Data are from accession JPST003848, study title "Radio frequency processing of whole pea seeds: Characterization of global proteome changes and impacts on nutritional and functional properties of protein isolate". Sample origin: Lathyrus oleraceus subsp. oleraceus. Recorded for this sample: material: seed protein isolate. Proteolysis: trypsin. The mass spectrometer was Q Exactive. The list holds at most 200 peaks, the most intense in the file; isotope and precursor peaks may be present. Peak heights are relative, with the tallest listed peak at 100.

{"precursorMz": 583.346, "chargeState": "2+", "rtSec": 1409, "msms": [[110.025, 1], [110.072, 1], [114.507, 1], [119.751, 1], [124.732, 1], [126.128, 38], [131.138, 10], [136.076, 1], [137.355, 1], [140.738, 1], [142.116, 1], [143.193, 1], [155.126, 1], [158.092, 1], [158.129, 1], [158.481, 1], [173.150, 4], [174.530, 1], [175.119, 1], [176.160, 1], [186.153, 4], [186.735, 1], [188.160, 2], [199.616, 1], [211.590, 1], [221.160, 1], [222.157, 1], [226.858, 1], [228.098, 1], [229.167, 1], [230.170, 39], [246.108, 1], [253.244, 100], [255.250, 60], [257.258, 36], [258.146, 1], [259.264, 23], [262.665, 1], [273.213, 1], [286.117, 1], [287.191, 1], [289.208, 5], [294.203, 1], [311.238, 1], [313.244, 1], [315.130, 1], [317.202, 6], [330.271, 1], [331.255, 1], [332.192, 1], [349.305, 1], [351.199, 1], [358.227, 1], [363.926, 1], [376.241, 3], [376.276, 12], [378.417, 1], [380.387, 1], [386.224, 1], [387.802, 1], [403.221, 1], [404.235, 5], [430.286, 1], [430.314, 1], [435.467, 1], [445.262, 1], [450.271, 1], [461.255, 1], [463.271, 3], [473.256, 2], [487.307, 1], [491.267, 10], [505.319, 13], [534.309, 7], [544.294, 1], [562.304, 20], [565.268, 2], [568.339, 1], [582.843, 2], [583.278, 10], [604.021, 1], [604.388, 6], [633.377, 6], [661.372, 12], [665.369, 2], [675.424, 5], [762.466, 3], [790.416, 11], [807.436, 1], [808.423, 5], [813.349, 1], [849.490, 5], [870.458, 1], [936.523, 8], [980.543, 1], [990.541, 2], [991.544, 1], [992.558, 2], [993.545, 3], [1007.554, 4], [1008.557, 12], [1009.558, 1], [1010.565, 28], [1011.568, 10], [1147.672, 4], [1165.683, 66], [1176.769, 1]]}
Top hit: (tmt)-SSSAVEK(tmt) - 99%
Mods: a TMT 6/10/11-plex tag on the N-terminus and a TMT 6/10/11-plex tag on K7 | Molecular formula: C44[13C]8H90N10[15N]2O17 | Calculated monoisotopic mass: 1164.6756 Da | Bonds covered: 6 of 6 | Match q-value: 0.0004 | From protein: Actin (KIW84_015779, A0A9D5BRJ8) | Position in protein: 234-240 | Organism: Pisum sativum | Observed mass: 1164.677 Da
Peak annotations: 376.276: y1, 505.319: y2, 604.388: y3, 675.424: y4, 849.490: y6, 317.202: b1, 404.235: b2, 491.267: b3, 562.304: b4, 661.372: b5, 790.416: b6, 487.307: y2-H2O, 386.224: b2-H2O, 473.256: b3-H2O, 544.294: b4-H2O, 289.208: a1, 376.241: a2, 463.271: a3, 534.309: a4, 633.377: a5, 1165.683: precursor, 228.098: SSA-H2O internal, 246.108: SSA internal, 258.146: SAV internal, 230.170: cleaved tag, 126.128: reporter ion, 131.138: reporter ion